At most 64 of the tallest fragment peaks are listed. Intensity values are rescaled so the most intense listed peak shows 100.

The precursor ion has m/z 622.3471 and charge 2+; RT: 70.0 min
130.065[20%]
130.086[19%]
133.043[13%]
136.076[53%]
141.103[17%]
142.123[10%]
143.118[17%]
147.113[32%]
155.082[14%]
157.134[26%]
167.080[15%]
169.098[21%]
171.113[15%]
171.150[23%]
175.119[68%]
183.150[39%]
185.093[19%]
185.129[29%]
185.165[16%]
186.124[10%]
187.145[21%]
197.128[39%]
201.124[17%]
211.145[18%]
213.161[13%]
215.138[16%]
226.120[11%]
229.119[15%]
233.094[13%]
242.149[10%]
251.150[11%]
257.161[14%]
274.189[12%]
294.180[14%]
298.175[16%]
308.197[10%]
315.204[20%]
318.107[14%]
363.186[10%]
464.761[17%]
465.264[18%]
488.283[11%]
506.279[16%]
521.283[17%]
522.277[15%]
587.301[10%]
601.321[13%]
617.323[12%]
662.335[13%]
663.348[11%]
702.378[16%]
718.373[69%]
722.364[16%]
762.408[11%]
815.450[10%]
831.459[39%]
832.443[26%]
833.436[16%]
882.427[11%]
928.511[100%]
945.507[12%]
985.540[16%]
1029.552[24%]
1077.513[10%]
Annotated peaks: 928.51 [y8]; 718.37 [y6]; 175.12 [y1]; 197.13 [b2-H2O]; 831.46 [y7]; 1029.55 [y9]; 187.15 [a2]; 465.26 [y8++ iso1]; 464.76 [y8++]; 215.14 [b2]; 298.18 [b3-H2O]; 506.28 [y9-H2O++]; 617.32 [y5]; 488.28 [y4]
Proposed sequence: LTTPLTEEAIR (confident)
Modified residues: none | Molecular formula: C54H94N14O19 | Precursor mass error: -1.9 ppm | Intensity explained: 36% | Bond coverage: 7 of 10 | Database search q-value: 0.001 | From protein: Hydro-lyases, Fe-S type, tartrate/fumarate subfamily, beta region (fumB, Q1LBZ6)

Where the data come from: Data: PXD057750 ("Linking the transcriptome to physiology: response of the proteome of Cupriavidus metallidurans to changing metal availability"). Organism: Cupriavidus metallidurans CH34. enzyme=trypsin. Measured on Orbitrap Exploris 480 (HCD).